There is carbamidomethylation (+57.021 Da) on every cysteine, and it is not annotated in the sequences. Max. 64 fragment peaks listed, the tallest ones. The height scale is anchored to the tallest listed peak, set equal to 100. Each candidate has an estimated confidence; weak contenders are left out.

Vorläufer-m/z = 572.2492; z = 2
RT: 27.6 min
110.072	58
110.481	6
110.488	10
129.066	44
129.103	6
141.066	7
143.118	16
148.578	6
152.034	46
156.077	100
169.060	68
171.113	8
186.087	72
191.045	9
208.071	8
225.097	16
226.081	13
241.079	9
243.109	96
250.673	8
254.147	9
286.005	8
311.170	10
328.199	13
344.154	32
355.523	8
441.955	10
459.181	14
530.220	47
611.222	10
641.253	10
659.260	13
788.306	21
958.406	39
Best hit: GQGLEEADTSH
Probability correct: 99%
Not ruled out: none
Calculated mass: 1142.4840 Da
Precursor mass error: -0.1 ppm
From protein: Nesprin-4 (SYNE4, Q8N205)
Organism: Homo sapiens
Neutral mass: 1142.484 Da
Interpreted peaks: 110.072 is immonium H | 143.118 is internal GL-CO | 156.077 is y1 | 169.060 is b2-NH3 | 171.113 is internal GL | 186.087 is b2 | 225.097 is b3-H2O | 226.081 is b3-NH3 | 243.109 is b3 | 344.154 is y3 | 459.181 is y4 | 530.220 is y5 | 641.253 is y6-H2O | 659.260 is y6 | 788.306 is y7 | 958.406 is y9

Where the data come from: The specimen is from Homo sapiens. MS2 fragmentation method: HCD.